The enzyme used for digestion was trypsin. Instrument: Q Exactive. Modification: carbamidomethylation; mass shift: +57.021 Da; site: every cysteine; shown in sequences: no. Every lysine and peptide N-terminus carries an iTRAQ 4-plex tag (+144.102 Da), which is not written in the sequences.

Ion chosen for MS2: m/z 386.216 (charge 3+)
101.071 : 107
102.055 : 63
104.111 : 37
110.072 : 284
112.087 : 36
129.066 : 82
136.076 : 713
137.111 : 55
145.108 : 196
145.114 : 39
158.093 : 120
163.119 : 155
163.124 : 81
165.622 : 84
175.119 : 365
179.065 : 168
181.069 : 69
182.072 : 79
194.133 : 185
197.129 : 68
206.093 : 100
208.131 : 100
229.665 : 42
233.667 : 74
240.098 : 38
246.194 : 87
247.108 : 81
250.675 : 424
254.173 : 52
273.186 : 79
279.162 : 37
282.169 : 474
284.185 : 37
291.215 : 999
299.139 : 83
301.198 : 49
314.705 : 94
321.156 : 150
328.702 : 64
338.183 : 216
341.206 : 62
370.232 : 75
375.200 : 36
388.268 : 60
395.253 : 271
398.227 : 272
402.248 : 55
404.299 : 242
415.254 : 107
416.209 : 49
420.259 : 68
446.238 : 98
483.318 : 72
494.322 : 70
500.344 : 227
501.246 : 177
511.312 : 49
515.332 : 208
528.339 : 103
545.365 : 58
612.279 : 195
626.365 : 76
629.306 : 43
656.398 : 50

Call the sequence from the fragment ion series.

Given a precursor m/z of 386.216 and a charge of 3+, the neutral mass equals 1155.626 Da.

Starting from water plus a proton (19.018), the y series reads from the C-terminus:
y1 175.119: +156.101 = R
y2 338.183: +163.064 = Y
y3 501.246: +163.063 = Y
y4 629.306: +128.060 = Q
From the final y ion to the whole peptide (MH+): 527.33 = a gap, left open

With a proton (1.007) as the starting point, the b ladder from the N-terminus reads:
b ion 415.254: +414.247 = tentatively N + R, after taking off the terminal +144.10, order unknown
b ion 528.339: +113.085 = L/I
b ion 656.398: +128.059 = Q
From the last b ion to the whole peptide (MH+ - H2O): 482.22 = a gap, left open

From these steps alone: <gap 414.247>LQYYR. L is written for L/I.

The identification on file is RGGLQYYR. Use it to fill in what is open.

The gap of 414.247 is (itraq4)-RGG, calculated 414.246.
Calculated mass 1155.627 Da; observed 1155.626 Da.

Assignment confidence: confident, 99%
What each peak is:
101.071,imm. Q
112.087,imm. R-NH3
136.076,imm. Y
145.108,whole tag
158.093,y1-NH3+
175.119,y1+
208.131,b3++
321.156,y2-NH3+
328.702,b5++
338.183,y2+
341.206,b2-NH3+
398.227,b3-NH3+
415.254,b3+
500.344,a4+
501.246,y3+
511.312,b4-NH3+
528.339,b4+
612.279,y4-NH3+
629.306,y4+
656.398,b5+